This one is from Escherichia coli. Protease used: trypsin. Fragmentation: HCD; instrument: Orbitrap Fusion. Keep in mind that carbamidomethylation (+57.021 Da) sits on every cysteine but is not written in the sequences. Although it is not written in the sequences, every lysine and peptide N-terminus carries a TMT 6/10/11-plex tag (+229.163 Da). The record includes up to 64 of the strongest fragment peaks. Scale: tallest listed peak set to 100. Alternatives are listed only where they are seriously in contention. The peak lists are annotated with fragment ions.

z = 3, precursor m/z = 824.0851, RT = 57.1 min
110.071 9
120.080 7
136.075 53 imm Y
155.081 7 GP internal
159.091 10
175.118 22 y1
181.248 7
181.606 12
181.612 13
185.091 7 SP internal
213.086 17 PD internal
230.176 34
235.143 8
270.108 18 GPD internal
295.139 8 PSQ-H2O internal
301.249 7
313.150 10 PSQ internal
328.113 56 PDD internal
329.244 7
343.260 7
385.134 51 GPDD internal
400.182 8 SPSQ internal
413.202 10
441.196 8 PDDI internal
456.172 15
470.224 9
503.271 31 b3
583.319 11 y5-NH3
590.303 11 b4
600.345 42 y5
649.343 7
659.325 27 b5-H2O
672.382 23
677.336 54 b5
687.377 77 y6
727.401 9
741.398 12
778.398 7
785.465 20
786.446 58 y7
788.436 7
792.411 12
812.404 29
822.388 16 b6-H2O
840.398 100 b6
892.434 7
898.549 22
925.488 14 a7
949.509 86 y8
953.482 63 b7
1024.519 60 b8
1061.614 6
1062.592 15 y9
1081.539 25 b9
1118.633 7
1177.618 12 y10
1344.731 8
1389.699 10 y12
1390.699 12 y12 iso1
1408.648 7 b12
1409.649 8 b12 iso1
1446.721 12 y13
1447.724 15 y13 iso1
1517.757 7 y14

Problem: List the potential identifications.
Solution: SADSSYLAGPDDIYVSPSQIR - 99%